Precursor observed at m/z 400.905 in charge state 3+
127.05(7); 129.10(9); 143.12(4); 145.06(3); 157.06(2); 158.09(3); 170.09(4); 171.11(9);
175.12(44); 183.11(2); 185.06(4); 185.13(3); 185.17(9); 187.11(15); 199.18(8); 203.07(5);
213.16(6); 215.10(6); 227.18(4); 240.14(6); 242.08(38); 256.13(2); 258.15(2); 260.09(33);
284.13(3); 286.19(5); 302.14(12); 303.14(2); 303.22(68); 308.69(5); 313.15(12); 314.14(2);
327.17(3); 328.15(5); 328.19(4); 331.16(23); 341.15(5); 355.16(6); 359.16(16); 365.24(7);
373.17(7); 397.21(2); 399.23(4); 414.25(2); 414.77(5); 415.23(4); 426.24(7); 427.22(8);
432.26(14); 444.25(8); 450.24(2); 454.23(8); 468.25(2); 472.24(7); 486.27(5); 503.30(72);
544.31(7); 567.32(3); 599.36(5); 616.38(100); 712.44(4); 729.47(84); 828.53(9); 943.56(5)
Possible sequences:
  IGSDVLLAEKR [secure]
Mods: none
Bond coverage: 10 of 10
Source protein: TBC1 domain family member 25 (TBC1D25, Q3MII6)
Organism: Homo sapiens
Observed mass: 1199.693 Da
Residues whose order the peaks leave open: none
Assigned peaks:
127.05  int. GS-H2O
143.12  a2
145.06  int. GS
158.09  y1-NH3
171.11  b2
175.12  y1
185.06  int. SD-H2O
185.13  int. LA
185.17  int. VL-CO
187.11  int. DV-CO
199.18  int. LL-CO
203.07  int. SD
213.16  int. VL
215.10  int. DV
227.18  int. LL
240.14  b3-H2O
242.08  int. GSD-H2O
258.15  b3
260.09  int. GSD
284.13  int. SDV-H2O
286.19  y2-NH3
302.14  int. SDV
303.22  y2
308.69  y5^2+
328.19  int. DVL
355.16  b4-H2O
359.16  int. GSDV
365.24  y6^2+
373.17  b4
414.25  y3-H2O
414.77  y7^2+
432.26  y3
454.23  b5-H2O
486.27  y4-NH3
503.30  y4
544.31  y10^2+
567.32  b6-H2O
599.36  y5-NH3
616.38  y5
712.44  y6-NH3
729.47  y6
828.53  y7
943.56  y8

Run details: Taxon: Homo sapiens. MS2 fragmentation method: HCD.